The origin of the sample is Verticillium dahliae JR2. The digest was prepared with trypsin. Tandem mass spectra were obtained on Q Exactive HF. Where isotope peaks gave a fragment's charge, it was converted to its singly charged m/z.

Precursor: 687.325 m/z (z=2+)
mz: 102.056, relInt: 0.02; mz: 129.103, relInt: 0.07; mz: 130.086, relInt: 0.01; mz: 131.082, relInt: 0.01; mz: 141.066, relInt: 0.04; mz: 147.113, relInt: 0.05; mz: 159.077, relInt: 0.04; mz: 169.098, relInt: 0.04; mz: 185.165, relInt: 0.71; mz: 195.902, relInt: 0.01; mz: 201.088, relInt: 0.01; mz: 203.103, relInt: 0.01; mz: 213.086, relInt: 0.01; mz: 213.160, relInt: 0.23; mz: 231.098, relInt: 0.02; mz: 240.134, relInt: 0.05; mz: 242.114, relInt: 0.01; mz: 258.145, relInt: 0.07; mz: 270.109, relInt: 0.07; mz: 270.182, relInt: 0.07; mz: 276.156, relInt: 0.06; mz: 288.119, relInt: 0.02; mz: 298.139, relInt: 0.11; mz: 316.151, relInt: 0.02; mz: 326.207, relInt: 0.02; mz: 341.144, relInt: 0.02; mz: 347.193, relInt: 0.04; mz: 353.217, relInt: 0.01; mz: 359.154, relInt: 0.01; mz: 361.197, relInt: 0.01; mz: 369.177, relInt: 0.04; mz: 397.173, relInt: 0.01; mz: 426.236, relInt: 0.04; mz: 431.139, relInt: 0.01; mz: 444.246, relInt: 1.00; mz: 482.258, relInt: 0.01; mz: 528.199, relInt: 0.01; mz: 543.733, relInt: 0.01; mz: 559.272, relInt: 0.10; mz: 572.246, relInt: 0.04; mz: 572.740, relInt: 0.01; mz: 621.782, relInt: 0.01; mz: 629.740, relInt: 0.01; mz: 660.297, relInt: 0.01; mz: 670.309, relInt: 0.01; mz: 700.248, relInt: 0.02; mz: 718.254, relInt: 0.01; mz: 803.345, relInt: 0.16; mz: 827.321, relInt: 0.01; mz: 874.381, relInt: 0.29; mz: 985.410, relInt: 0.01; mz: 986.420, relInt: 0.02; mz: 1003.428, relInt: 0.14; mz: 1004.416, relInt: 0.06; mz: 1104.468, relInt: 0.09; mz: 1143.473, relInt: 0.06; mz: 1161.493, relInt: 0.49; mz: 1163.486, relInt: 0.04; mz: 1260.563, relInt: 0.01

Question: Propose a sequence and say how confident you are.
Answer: LVGTEADEDPAEK
P(correct): 0.99
Could also be: none in contention

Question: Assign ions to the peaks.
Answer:
mz,ion
147.11,y1
276.16,y2
347.19,y3
444.25,y4
559.27,y5
803.35,y7
874.38,y8
1003.43,y9
1104.47,y10
1161.49,y11
1260.56,y12
213.16,b2
270.18,b3
129.10,y1-H2O
130.09,y1-NH3
258.15,y2-H2O
426.24,y4-H2O
670.31,y6-H2O
985.41,y9-H2O
543.73,y10-H2O++
1143.47,y11-H2O
572.25,y11-H2O++
572.74,y11-NH3++
621.78,y12-H2O++
353.22,b4-H2O
482.26,b5-H2O
185.17,a2
131.08,int GT-CO
141.07,int GT-H2O
159.08,int GT
169.10,int PA
201.09,int EA
203.10,int TE-CO
213.09,int DP
231.10,int TE
270.11,int GTE-H2O
288.12,int GTE
298.14,int PAE
359.15,int GTEA
431.14,int ADED
102.06,immonium E
986.42,y9-H2O 13C

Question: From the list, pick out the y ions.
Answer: y1, y2, y3, y4, y5, y7, y8, y9, y10, y11 and y12.

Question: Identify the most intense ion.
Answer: m/z 444.246 is labelled y4, which refers to the last 4 residues (PAEK), charge 1+.

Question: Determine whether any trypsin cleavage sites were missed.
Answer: None were missed.

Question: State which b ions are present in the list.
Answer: b2 and b3.